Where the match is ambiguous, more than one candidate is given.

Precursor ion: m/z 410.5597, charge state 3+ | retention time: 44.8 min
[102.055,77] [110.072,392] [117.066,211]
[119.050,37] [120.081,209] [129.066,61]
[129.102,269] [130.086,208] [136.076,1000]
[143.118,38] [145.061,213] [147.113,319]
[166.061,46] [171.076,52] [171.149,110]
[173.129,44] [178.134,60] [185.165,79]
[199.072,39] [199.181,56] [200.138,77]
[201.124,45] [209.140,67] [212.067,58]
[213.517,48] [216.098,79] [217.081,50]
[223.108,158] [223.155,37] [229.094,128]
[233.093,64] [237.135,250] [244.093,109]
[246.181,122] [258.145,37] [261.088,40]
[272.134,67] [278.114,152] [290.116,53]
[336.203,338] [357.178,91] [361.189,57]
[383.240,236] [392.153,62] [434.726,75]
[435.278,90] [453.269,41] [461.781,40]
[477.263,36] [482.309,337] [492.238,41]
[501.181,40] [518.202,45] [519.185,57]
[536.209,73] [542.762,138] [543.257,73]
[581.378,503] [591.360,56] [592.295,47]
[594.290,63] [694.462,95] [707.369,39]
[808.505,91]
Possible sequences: {"GSYNNIVVHVK": "99%"}
Mods: none; Precursor mass error: +0.7 ppm; Matched intensity: 66%; Bond coverage: 9 of 10; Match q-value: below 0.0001; Precursor neutral mass: 1228.657 Da; Residues whose order the peaks leave open: G1-S2
Peak labels:
- imm. H, 110.07
- a2, 117.07
- y1-H2O, 129.10
- y1-NH3, 130.09
- imm. Y, 136.08
- b2, 145.06
- y1, 147.11
- int. VH-CO, 209.14
- int. NN, 229.09
- int. VH, 237.14
- y2, 246.18
- int. YN, 278.11
- b3-H2O, 290.12
- int. VVH, 336.20
- y3, 383.24
- y8-NH3++, 453.27
- y8++, 461.78
- y4, 482.31
- b5-H2O, 518.20
- b5-NH3, 519.19
- b5, 536.21
- y5, 581.38
- y6, 694.46
- y7, 808.51

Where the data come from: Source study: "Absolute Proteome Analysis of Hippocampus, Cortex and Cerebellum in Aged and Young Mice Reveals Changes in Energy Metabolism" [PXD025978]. Sample: Mus musculus. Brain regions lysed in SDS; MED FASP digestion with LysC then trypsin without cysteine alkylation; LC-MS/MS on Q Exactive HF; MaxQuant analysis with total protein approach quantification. Sample details: strain: C57BL/10J; extract: SDS lysate, MED FASP LysC and trypsin digest. The peptides result from digestion with trypsin. MS instrument: Q Exactive HF | fragmentation: HCD.